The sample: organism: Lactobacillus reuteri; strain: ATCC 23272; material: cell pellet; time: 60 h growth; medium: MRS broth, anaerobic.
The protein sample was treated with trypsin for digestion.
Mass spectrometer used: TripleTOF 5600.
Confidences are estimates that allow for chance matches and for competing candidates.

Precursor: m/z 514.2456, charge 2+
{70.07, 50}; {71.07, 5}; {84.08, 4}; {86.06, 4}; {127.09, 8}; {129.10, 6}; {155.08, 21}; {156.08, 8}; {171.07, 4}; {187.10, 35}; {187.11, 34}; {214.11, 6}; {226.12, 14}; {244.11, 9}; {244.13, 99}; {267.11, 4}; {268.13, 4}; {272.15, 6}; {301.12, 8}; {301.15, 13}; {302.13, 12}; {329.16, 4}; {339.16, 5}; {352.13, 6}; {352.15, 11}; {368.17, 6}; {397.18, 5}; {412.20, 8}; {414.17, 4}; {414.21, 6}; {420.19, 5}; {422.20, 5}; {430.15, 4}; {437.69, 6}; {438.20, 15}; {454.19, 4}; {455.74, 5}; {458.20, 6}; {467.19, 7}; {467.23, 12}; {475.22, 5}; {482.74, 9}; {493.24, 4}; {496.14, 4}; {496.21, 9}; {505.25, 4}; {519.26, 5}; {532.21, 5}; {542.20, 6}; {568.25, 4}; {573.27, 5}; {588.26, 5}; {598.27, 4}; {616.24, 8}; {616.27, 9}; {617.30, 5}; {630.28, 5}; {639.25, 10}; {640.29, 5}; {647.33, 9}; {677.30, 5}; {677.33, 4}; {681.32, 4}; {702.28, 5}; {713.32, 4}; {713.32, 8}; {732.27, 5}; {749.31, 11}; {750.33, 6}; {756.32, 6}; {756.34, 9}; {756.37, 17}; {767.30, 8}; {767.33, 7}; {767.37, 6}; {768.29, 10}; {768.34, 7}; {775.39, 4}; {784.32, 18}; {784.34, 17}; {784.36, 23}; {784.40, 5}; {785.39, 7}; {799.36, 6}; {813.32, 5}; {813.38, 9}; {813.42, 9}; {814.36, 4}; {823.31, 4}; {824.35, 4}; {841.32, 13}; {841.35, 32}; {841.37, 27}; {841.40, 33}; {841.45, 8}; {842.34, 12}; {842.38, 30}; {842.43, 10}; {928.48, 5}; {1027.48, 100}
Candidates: unidentified
Precursor neutral mass: 1026.477 Da